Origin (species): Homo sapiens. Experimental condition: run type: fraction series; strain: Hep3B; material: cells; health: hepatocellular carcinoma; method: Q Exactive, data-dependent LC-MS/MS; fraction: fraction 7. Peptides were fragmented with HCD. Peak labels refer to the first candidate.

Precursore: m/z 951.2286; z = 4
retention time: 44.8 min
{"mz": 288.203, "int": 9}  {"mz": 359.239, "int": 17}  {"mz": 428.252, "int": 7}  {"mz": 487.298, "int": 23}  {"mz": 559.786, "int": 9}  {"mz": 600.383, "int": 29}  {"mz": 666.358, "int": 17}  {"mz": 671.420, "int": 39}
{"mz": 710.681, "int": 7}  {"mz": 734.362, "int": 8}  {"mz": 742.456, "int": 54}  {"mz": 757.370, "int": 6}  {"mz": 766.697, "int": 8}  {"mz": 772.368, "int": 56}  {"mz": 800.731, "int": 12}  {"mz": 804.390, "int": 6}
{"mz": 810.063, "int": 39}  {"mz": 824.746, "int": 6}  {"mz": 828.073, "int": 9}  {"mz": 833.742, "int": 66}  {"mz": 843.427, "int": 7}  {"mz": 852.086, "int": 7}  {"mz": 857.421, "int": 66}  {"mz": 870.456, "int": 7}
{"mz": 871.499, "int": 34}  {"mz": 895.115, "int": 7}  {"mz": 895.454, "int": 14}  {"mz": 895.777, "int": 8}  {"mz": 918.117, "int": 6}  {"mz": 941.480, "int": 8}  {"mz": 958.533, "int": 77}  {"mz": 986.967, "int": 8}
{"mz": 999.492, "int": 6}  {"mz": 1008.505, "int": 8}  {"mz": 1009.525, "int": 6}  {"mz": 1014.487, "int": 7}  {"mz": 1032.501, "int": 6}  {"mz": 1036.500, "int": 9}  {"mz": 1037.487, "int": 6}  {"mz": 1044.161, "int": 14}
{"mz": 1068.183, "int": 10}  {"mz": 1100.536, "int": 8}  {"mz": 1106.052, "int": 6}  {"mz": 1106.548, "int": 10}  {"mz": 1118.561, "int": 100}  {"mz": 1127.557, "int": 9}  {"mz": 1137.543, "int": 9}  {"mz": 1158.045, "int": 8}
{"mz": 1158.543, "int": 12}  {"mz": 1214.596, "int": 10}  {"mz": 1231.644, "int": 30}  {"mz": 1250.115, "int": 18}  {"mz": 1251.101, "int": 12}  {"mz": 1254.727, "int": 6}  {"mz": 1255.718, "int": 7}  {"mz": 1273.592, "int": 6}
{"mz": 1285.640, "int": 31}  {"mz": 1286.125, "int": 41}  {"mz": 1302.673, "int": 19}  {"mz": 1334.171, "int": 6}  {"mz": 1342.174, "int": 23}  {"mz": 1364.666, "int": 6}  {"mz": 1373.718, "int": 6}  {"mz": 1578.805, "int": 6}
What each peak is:
mz,ion
288.20,y2 +IR
359.24,y3 +A
487.30,y4 +Q
600.38,y5 +L
671.42,y6 +A
742.46,y7 +A
871.50,y8 +E
958.53,y9 +S
1118.56,y10 +C(+57.02)
559.79,y10 2+
1231.64,y11 +L
1302.67,y12 +A
1373.72,y13 +A
428.25,b4
757.37,b7 +DVD
870.46,b8 +L
999.49,b9 +E
1127.56,b10 +Q
986.97,b18 2+
1036.50,b19 2+ +V
1100.54,b21 2+ +GA
1158.05,b22 2+ +D
772.37,b22 3+
1214.60,b23 2+ +L
810.06,b23 3+
1250.12,b24 2+ +A
833.74,b24 3+
857.42,b25 3+ +A
1342.17,b26 2+ +L
895.12,b26 3+
1044.16,b30 3+
895.45,b26 3+ isotope
1158.54,b22 2+ isotope
Sequence: KLADDVDLEQVANETHGHVGADLAALC(+57.02)SEAALQAIR with an M+1 precursor - fairly confident, 90%
Calculated monoisotopic mass: 3799.8799 Da; Protein: Transitional endoplasmic reticulum ATPase (VCP, P55072); Residues: 389-424; Neutral mass: 3800.885 Da (M+1 peak)